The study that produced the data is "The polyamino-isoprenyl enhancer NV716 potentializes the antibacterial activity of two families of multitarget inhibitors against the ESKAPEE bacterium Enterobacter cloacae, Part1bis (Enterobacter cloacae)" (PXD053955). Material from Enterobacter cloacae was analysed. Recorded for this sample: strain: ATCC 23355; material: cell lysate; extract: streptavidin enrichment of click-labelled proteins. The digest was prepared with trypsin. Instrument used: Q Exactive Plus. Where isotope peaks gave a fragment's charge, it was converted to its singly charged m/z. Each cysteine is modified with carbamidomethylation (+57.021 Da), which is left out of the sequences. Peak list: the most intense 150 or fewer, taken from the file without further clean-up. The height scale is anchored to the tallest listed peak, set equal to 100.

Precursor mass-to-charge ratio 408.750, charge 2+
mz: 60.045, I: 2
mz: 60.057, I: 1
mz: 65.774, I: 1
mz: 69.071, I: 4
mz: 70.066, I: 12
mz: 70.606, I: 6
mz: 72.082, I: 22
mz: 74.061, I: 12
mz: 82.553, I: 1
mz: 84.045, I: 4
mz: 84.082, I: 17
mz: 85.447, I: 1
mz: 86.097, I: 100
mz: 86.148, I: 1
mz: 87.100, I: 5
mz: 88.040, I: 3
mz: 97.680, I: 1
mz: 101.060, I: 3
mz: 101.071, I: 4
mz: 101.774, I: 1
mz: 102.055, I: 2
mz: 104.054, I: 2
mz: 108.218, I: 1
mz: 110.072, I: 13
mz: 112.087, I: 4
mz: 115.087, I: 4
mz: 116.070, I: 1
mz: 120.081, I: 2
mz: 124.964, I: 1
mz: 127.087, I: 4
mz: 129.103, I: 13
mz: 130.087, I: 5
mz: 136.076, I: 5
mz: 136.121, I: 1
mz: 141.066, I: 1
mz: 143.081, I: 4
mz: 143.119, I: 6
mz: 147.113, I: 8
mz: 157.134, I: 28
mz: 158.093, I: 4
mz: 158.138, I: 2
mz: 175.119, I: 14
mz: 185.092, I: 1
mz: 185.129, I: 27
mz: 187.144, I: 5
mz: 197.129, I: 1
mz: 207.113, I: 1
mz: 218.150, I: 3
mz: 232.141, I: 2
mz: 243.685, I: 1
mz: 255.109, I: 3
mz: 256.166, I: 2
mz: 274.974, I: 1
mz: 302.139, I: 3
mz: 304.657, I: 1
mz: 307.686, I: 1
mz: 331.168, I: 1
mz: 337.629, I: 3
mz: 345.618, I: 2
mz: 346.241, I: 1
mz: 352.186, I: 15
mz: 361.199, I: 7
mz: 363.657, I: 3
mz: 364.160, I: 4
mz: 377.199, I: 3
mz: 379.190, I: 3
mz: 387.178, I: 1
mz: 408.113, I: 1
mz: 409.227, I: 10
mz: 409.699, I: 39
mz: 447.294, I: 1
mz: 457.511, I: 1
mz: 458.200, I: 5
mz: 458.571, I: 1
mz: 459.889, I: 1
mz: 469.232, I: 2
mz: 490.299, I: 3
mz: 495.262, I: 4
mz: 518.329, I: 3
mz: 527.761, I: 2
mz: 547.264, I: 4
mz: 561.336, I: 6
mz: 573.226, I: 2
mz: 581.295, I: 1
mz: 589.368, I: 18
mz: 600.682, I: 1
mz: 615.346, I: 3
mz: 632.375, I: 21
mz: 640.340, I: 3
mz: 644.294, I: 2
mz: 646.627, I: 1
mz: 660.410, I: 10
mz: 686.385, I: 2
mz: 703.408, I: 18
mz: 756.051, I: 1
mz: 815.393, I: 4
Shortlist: {"IAAATK(+43.01)AK": "fairly confident, 85%", "none of these": "doubtful, 15%"}
PTMs: carbamylation on K6 | Elemental formula: C35H65N11O11 | Calculated mass: 815.4865 Da | Bonds covered: 6 of 7 | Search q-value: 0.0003 | Neutral mass: 815.485 Da
Fragment assignments: [(74.061, "imm(T)"), (84.082, "imm(K-NH3)"), (86.097, "imm(L/I)"), (87.100, "imm(L/I) isotope"), (115.087, "internal AA-CO"), (129.103, "y1-H2O+"), (130.087, "y1-NH3+"), (143.081, "internal AA"), (147.113, "y1+"), (157.134, "a2+"), (158.138, "a2+ isotope"), (185.129, "b2+"), (218.150, "y2+"), (256.166, "b3+"), (307.686, "y6-H2O++"), (490.299, "y4+"), (561.336, "y5+"), (615.346, "y6-NH3+"), (632.375, "y6+"), (686.385, "y7-NH3+"), (703.408, "y7+")]